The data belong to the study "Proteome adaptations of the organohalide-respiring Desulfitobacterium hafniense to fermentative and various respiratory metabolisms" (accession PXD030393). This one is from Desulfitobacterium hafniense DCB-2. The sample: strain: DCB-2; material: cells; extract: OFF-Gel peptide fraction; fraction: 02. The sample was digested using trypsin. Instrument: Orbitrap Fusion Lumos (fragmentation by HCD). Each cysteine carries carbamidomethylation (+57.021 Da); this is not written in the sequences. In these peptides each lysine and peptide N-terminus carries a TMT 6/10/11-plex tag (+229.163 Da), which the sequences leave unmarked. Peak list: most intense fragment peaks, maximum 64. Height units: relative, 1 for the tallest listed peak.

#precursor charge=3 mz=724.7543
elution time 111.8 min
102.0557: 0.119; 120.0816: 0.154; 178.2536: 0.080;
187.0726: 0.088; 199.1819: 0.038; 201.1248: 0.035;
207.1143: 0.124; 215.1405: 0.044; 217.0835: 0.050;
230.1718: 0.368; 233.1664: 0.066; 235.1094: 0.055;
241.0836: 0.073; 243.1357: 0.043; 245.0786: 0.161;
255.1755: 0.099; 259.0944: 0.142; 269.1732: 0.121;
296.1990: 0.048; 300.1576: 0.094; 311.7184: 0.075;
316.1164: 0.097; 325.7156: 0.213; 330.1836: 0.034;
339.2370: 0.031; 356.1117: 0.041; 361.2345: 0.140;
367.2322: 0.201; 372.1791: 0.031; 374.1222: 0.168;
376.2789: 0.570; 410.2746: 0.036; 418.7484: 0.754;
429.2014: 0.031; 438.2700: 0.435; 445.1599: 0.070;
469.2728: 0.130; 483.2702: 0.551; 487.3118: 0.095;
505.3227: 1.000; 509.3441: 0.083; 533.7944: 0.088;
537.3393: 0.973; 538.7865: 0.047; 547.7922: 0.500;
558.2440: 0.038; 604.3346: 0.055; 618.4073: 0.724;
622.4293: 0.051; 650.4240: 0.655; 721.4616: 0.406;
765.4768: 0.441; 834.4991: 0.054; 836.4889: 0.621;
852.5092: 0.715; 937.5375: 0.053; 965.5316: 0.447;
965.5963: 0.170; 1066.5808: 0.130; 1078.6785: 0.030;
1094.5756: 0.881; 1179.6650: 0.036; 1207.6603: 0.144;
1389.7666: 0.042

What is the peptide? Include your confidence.
HAVIADEELLSFIEK
How sure: near certain, 99%

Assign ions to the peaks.
y1 (376.2789); y2 (505.3227); y3 (618.4073); y4 (765.4768); y5 (852.5092); y6 (965.5963); y7 (1078.6785); b1 (367.2322); b2 (438.2700); b3 (537.3393); b3^2 (269.1732); b4 (650.4240); b4^2 (325.7156); b5 (721.4616); b5^2 (361.2345); b6 (836.4889); b6^2 (418.7484); b7 (965.5316); b7^2 (483.2702); b8 (1094.5756); b8^2 (547.7922); b9 (1207.6603); b9^2 (604.3346); y2-H2O (487.3118); y5-H2O (834.4991); b8-H2O^2 (538.7865); b11-H2O (1389.7666); a1 (339.2370); a2 (410.2746); a3 (509.3441); a4 (622.4293); a7 (937.5375); a8 (1066.5808); a9 (1179.6650); internal-AD (187.0726); internal-LS (201.1248); internal-SF-CO (207.1143); internal-EL-CO (215.1405); internal-DE-CO (217.0835); internal-SF (235.1094); internal-EE-H2O (241.0836); internal-EL (243.1357); internal-DE (245.0786); internal-EE (259.0944); internal-IAD (300.1576); internal-ADE (316.1164); internal-DEE-H2O (356.1117); internal-EEL (372.1791); internal-DEE (374.1222); internal-IADE (429.2014); internal-ADEE (445.1599); E immonium (102.0557); F immonium (120.0816); cleaved tag (230.1718)

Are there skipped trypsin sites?
No.